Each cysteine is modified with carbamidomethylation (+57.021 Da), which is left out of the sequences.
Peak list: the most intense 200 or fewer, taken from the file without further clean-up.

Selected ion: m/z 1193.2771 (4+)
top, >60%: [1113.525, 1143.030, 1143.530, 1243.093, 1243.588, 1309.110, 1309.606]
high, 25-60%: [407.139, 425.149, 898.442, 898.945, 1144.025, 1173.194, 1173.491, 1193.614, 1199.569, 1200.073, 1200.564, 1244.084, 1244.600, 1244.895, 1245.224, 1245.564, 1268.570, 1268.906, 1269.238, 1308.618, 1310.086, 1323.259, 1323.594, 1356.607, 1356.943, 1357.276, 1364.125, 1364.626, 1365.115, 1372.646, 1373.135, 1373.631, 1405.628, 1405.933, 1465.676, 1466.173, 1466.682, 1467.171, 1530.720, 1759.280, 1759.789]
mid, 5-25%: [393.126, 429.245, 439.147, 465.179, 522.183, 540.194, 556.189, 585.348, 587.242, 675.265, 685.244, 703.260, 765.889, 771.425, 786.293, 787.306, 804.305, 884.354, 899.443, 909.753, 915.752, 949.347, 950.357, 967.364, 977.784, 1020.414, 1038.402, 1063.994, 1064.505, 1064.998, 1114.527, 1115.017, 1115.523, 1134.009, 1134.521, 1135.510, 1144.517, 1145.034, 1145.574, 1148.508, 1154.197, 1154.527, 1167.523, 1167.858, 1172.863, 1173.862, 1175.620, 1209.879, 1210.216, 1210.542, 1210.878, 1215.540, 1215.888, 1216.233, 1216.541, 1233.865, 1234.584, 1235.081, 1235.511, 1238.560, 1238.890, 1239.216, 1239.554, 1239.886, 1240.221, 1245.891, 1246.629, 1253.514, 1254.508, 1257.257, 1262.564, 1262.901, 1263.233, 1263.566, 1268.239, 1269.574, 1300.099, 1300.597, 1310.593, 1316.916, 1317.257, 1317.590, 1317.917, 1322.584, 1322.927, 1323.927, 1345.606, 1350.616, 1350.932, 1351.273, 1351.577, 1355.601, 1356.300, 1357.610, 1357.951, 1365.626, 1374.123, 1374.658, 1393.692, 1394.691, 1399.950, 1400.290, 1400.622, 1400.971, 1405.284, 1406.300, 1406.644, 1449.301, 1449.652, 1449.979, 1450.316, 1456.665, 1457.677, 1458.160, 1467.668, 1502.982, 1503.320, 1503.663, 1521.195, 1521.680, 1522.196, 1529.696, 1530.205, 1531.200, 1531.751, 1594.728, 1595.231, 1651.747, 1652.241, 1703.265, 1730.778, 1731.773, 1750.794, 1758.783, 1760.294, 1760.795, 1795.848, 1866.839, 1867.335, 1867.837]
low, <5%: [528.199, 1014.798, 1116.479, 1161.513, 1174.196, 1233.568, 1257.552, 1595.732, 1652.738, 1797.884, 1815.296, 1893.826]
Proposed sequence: YTCMFTYASQGGTNEQWQMSLGTSEDHQHFTCTIWRPQGK via the M+1 peak
Confidence in the match: 75%
Other possibilities: YTCMFTYASQGGTN[Deamidated]EQWQMSLGTSEDHQHFTCTIWRPQGK [5%]
Protein: Myeloid-derived growth factor (MYDGF, Q969H8)
Protein positions: 61-100
What each peak is (best match):
| m/z | ion |
|---|---|
| 1309.11 | y_22 2+ iso1 |
| 1143.53 | y_19 2+ iso1 |
| 1243.59 | y_21 2+ iso1 |
| 1143.03 | y_19 2+ |
| 1243.09 | y_21 2+ |
| 1309.61 | y_22 2+ iso2 |
| 1308.62 | y_22 2+ |
| 1144.03 | y_19 2+ iso2 |
| 1244.08 | y_21 2+ iso2 |
| 1466.17 | y_24 2+ iso1 |
| 1466.68 | y_24 2+ iso2 |
| 1268.57 | y_33 3+ iso1 |
| 425.15 | b_3 |
| 1268.91 | y_33 3+ iso2 |
| 1269.24 | y_33 3+ iso3 |
| 1372.65 | y_23 2+ |
| 1364.63 | y_23-NH3 2+ iso1 |
| 1323.59 | y_34 3+ iso3 |
| 1323.26 | y_34 3+ iso2 |
| 1173.19 | y_30 3+ iso1 |
| 407.14 | b_3-H2O |
| 1465.68 | y_24 2+ |
| 898.95 | y_14 2+ iso1 |
| 1200.07 | y_20 2+ iso1 |
| 1759.79 | y_30 2+ iso2 |
| 1364.13 | y_23-NH3 2+ |
| 898.44 | y_14 2+ |
| 1759.28 | y_30 2+ iso1 |
| 1199.57 | y_20 2+ |
| 1405.63 | y_36 3+ iso1 |
| 1200.56 | y_20 2+ iso2 |
| 1322.93 | y_34 3+ iso1 |
| 786.29 | b_6-H2O |
| 1064.51 | y_17 2+ iso1 |
| 1172.86 | y_30 3+ |
| 1760.29 | y_30 2+ iso3 |
| 1063.99 | y_17 2+ |
| 949.35 | b_7-H2O |
| 1300.60 | y_22-NH3 2+ iso1 |
| 1144.52 | y_19 2+ iso3 |
| 899.44 | y_14 2+ iso2 |
| 1268.24 | y_33 3+ |
| 556.19 | b_4 |
| 439.15 | internal CMF |
| 429.25 | y_4 |
| 703.26 | b_5 |
| 1758.78 | y_30 2+ |
| 1020.41 | b_8-H2O |
| 1322.58 | y_34 3+ |
| 1795.85 | y_14 |
| 1038.40 | b_8 |
| 804.31 | b_6 |
| 771.43 | y_6 |
| 1530.21 | y_25 2+ iso1 |
| 1529.70 | y_25 2+ |
| 1234.58 | y_21-NH3 2+ |
| 1246.63 | y_10 |
| 1134.52 | y_19-NH3 2+ |
| 685.24 | b_5-H2O |
| 1394.69 | y_11 iso1 |
| 1145.57 | y_9 |
| 765.89 | y_12 2+ |
| 1065.00 | y_17 2+ iso2 |
| 1300.10 | y_22-NH3 2+ |
| 1215.54 | y_31 3+ |
| 1521.20 | y_25-NH3 2+ |
| 675.27 | a_5 |
| 950.36 | b_7-H2O iso1 |
| 540.19 | internal TCMF |
| 1405.28 | y_36 3+ |
| 585.35 | y_5 |
| 1356.30 | y_35 3+ |
| 393.13 | internal TCM |
| 1253.51 | b_10 |
| 1134.01 | y_19-H2O 2+ |
| 1235.08 | y_21-NH3 2+ iso1 |
| 1393.69 | y_11 |
| 1456.67 | y_24-H2O 2+ |
| 1254.51 | b_10 iso1 |
| 967.36 | b_7 |

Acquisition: Organism(s): Homo sapiens. Recorded for this sample: strain: HCA2-hTert; material: primary fibroblasts; genotype: ATG5 knockout; treatment: heavy SILAC labeling (13C6 Arg, 13C6 Lys); time: 4 days of labeling; medium: SILAC MEM with 15% dialyzed FBS; setting: confluent quiescent culture; fraction: 7. The enzyme used for digestion was trypsin. Method used for fragmentation: HCD.